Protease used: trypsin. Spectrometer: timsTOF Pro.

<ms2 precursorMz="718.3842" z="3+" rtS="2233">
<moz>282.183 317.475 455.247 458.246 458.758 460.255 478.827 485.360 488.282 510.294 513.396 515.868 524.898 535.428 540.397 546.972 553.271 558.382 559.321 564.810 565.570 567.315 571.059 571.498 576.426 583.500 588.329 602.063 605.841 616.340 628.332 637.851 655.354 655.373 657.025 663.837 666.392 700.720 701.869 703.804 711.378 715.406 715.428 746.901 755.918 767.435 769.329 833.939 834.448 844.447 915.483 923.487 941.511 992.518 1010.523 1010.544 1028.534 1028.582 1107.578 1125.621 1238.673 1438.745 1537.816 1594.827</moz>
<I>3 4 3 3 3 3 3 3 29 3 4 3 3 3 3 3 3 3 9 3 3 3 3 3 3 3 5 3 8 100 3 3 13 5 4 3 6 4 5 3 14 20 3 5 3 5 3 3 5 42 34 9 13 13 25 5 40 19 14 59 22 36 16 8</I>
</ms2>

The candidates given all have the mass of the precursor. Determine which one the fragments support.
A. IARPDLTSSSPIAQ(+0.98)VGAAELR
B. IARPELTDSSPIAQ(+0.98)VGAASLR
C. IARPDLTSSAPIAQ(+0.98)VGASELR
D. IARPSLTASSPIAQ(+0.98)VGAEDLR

Answer: A (IARPDLTSSSPIAQ(+0.98)VGAAELR).

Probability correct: 0.99
Ions assigned: {"458.246": "y9²⁺", "488.282": "y4", "510.294": "int. PIAQ(+0.98)V", "559.321": "y5", "567.315": "int. PIAQ(+0.98)VG", "616.340": "y6", "655.354": "b13²⁺", "666.392": "b6", "715.406": "y7", "767.435": "b7", "844.447": "y8", "915.483": "y9", "923.487": "b9-H2O", "941.511": "b9", "1010.523": "b10-H2O", "1010.544": "y10-H2O", "1028.534": "b10", "1028.582": "y10", "1107.578": "b11-H2O", "1125.621": "y11", "1238.673": "b12", "1438.745": "b14", "1537.816": "b15", "1594.827": "b16"}